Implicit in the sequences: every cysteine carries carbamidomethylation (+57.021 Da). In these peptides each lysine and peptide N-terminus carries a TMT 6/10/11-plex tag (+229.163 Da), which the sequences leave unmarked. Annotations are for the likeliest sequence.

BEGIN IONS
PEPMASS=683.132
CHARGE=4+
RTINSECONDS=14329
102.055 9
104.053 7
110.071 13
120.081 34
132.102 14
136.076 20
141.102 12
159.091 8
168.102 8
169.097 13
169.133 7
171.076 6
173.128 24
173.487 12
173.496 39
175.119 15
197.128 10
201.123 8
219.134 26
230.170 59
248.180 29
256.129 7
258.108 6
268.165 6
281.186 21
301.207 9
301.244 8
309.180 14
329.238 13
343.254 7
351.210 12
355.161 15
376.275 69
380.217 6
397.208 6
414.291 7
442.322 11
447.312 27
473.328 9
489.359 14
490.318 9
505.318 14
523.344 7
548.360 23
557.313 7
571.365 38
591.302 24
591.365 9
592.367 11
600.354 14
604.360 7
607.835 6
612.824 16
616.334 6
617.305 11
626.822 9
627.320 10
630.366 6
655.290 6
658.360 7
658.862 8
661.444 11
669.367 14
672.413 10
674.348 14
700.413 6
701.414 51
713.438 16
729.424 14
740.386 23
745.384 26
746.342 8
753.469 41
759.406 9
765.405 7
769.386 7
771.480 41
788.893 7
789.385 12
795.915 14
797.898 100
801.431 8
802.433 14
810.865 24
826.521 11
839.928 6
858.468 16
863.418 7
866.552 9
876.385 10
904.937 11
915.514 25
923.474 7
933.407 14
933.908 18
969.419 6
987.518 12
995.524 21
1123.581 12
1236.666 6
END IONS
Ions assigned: 175.119: y(1), 674.348: y(6), 745.384: y(7), 858.468: y(8), 995.524: y(9), 1123.581: y(10), 1236.666: y(11), 795.915: y(14)++, 923.474: y(17)++, 329.238: b(1), 442.322: b(2), 571.365: b(3), 771.480: b(5), 753.469: b(5)-H2O, 866.552: b(6)-H2O, 301.244: a(1), 102.055: immonium E, 110.071: immonium H, 230.170: intact tag
Best match: VLELSIPASPEQIQHLAGEIAER
Estimated confidence: very high
Chemical formula: C118[13C]4H202N31[15N]O38
Intensity explained: 24%
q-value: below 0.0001
Stretches of unproven order: L4-S5, P7-S9, P10-Q12, G18-E22

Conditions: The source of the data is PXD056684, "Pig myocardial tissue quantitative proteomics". The biological source of the sample is Sus scrofa domesticus. Sample conditions: strain: Large White; material: myocardial tissue. Proteins were proteolysed with trypsin. Fragmentation: HCD; instrument: Orbitrap Fusion.